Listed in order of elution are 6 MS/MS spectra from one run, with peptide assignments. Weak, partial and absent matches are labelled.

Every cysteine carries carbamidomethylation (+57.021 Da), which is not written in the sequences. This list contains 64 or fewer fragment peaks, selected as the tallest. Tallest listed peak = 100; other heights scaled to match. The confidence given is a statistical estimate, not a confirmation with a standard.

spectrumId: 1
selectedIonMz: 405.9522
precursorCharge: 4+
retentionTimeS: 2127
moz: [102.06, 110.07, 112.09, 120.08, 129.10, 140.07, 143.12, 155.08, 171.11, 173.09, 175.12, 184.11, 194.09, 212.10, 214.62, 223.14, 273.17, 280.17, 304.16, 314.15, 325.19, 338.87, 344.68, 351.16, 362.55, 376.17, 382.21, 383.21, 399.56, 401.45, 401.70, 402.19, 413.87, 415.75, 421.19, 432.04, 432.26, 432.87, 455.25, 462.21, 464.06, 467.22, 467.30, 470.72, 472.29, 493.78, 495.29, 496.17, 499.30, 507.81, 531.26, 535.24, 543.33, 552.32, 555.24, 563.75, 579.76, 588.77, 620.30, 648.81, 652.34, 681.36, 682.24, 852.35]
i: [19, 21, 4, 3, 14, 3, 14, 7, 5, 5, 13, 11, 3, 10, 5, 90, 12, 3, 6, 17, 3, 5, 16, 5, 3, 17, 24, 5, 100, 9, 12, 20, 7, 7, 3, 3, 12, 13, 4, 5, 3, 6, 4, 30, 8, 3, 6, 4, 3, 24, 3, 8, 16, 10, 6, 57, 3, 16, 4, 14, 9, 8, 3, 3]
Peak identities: imm(E) (102.06); imm(H) (110.07); imm(R-NH3) (112.09); int(LG-CO) (143.12); int(LG) (171.11); y(1) (175.12); a(2) (184.11); b(2)-H2O (194.09); b(2) (212.10); y(3)-NH3++ (214.62); y(3)++ (223.14); y(7)+++ (314.15); b(3) (325.19); y(5)++ (344.68); y(9)+++ (376.17); b(4) (382.21); prec-H2O++++ (401.45); prec-NH3++++ (401.70); y(6)++ (402.19); y(10)+++ (413.87); y(11)+++ (432.87); y(7)-NH3++ (462.21); b(9)++ (467.22); a(5) (467.30); y(7)++ (470.72); b(5) (495.29); b(10)++ (531.26); y(8)++ (535.24); b(6) (552.32); y(9)-NH3++ (555.24); y(9)++ (563.75); b(11)-H2O++ (579.76); b(11)++ (588.77); y(10)++ (620.30); y(11)++ (648.81); b(7) (681.36)
ID: QT(-h2o)LGLGEHDQDNRR - 85%
Precursor error: +2.0 ppm
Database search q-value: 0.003
Order not fixed by the main ion series: Q1-T2, N12-R13

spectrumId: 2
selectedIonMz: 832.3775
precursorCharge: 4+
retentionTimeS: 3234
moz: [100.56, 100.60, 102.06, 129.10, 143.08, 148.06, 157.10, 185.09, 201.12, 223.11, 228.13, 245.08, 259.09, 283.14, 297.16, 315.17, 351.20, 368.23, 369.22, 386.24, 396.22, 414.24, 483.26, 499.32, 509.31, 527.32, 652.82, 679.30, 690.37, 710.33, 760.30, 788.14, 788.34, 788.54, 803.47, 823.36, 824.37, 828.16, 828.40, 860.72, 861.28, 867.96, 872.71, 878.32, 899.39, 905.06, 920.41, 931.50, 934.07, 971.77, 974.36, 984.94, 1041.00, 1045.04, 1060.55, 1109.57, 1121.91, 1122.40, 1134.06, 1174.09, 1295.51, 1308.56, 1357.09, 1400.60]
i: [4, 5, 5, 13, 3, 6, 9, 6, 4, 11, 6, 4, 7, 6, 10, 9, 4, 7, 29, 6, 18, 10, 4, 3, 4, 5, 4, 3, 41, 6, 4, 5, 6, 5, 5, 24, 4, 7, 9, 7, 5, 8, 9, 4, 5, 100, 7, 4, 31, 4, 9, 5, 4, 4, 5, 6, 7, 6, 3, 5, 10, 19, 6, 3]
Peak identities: imm(E) (102.06); int(SP-CO) (157.10); int(SP) (185.09); int(LS) (201.12); b(3) (228.13); int(DE) (245.08); int(EE) (259.09); b(4)-H2O (297.16); b(4) (315.17); a(5) (386.24); b(5)-H2O (396.22); b(5) (414.24); a(6) (499.32); b(6)-H2O (509.31); b(6) (527.32); y(21)+++ (872.71); y(7) (878.32); y(22)+++ (905.06); y(23)+++ (934.07); y(24)+++ (971.77); y(21)++ (1308.56); y(22)++ (1357.09); y(23)++ (1400.60)
ID: GGLSVISPPTEEQQQRPEEEEKPDCDEKD - 90%
Precursor error: -2.5 ppm
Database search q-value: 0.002
Order not fixed by the main ion series: G1-L3, P9-K22, P23-D29

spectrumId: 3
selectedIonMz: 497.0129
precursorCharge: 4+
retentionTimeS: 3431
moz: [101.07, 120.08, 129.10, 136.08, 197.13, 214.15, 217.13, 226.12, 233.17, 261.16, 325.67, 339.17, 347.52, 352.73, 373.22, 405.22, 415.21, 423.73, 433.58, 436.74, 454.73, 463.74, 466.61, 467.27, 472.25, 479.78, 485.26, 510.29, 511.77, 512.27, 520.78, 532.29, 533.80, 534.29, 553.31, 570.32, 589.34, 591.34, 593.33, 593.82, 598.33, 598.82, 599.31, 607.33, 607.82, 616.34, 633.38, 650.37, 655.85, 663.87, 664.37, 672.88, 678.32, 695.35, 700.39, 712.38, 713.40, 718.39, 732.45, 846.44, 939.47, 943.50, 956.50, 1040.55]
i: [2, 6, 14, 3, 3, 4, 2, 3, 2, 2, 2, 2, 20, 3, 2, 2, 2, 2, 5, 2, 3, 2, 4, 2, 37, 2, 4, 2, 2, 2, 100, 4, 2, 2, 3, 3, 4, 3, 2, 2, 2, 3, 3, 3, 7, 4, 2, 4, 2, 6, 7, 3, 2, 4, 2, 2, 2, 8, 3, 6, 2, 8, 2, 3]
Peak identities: no ion series assigned
ID: no reliable match

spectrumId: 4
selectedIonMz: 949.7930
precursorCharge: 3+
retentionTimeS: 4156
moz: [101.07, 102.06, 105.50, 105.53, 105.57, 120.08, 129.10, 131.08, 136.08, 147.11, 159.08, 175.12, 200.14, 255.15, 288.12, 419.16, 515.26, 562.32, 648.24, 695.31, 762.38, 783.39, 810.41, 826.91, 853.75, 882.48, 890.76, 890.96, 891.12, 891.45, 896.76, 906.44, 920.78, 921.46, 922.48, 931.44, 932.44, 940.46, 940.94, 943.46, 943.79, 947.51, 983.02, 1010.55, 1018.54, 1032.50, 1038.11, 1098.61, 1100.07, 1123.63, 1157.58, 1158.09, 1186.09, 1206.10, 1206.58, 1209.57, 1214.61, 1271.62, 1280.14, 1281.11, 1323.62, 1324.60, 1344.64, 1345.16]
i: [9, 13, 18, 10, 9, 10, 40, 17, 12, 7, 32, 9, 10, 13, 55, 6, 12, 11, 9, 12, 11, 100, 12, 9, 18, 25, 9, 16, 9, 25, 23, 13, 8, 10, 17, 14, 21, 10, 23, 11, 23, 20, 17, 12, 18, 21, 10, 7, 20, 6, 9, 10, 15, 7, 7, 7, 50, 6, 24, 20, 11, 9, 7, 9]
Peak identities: imm(E) (102.06); a(2) (131.08); imm(Y) (136.08); b(2) (159.08); y(1) (175.12); y(2)-NH3 (255.15); b(3) (288.12); b(4) (419.16); y(10)++ (562.32); b(7) (648.24); y(14)++ (762.38); y(7) (783.39); y(15)++ (826.91); y(24)+++ (853.75); y(16)++ (890.96); y(16)++ M+1 (891.45); y(25)+++ (896.76); prec-H2O+++ (943.46); prec-NH3+++ (943.79); y(17)++ (947.51); y(18)++ (983.02); y(9) (1010.55); y(19)++ (1018.54); b(20)++ (1032.50); y(20)++ (1100.07); y(10) (1123.63); y(21)++ (1157.58); y(22)++ (1186.09); y(23)-NH3++ (1206.10); y(23)++ (1214.61); y(24)-NH3++ (1271.62); y(24)++ (1280.14); y(25)++ (1344.64)
ID: SAEMGGDYAAIKEGNNDLKVPGWNGPR selected as M+1 - 99%
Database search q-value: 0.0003
Order not fixed by the main ion series: S1-A2, G14-D17, K19-V20, P21-P26

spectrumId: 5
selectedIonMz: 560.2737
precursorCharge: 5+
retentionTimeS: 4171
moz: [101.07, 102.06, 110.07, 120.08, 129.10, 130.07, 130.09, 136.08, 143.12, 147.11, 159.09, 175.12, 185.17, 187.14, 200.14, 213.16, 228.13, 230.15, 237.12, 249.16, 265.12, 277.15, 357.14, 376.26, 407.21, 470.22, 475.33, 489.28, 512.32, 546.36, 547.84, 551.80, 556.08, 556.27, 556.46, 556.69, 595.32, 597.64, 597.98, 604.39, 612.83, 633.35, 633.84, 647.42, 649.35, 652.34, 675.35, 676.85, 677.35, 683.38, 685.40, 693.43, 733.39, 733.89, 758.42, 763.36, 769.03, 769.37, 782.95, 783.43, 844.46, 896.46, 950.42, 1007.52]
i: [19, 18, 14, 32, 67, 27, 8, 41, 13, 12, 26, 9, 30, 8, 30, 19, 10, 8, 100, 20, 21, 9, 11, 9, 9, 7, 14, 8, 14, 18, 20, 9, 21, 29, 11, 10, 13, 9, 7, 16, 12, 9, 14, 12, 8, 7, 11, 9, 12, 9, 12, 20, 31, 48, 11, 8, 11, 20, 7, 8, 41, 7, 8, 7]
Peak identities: imm(H) (110.07); imm(F) (120.08); y(1)-H2O (129.10); y(1)-NH3 (130.09); imm(Y) (136.08); y(1) (147.11); imm(W) (159.09); a(2) (237.12); b(2) (265.12); y(3) (376.26); y(4) (475.33); y(9)++ (489.28); y(5) (546.36); prec-H2O^5 (556.46); y(11)++ (595.32); y(16)+++ (597.64); y(6) (647.42); y(12)++ (652.34); y(20)+++ (769.03); y(20)+++ M+1 (769.37)
ID: TYNIFDHDPDFKNPN(deam)GWSTAVTKK selected as M+1 - 85%
Order not fixed by the main ion series: T1-Y2, N3-I4, F5-D8, P9-K12, P14-N15, G16-S18, T22-K23

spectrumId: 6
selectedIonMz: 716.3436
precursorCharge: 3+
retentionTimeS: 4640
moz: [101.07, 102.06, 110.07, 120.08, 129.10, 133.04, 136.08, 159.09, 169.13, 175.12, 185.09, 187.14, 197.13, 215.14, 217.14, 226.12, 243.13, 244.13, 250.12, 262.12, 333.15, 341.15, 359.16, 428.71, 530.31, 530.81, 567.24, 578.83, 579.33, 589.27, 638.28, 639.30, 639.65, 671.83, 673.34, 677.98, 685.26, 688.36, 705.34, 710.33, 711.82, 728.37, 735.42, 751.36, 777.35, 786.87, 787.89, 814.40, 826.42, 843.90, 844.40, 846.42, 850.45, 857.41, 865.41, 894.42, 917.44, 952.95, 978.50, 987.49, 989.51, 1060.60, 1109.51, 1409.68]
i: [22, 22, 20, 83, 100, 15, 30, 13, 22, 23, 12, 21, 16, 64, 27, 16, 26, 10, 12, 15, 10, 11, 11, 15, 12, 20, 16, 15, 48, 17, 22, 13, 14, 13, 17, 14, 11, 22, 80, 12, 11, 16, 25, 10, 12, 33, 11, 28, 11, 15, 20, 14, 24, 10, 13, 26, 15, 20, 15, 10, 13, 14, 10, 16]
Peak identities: a(1) (102.06); imm(F) (120.08); y(1)-H2O (129.10); imm(Y) (136.08); a(2) (215.14); b(2) (243.13); y(4) (579.33); y(12)-CH4SO++ (673.34); y(12)++ (705.34); prec-H2O+++ (710.33); y(6) (735.42); y(13)++ (786.87); y(14)++ (843.90); y(14)++ M+1 (844.40); y(7) (850.45); y(15)++ (917.44); y(16)++ (952.95); y(12) (1409.68)
ID: ELAFNYPSEM(ox)VN(deam)GVFERK - 85%
Precursor error: +2.3 ppm
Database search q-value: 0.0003
Order not fixed by the main ion series: E1-L2, P7-V11, G13-V14, F15-K18

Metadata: The sample: material: tempeh; extract: SDS lysate, S-Trap tryptic peptides. The sample was digested using trypsin. Run on Orbitrap Exploris 480, fragmented with HCD.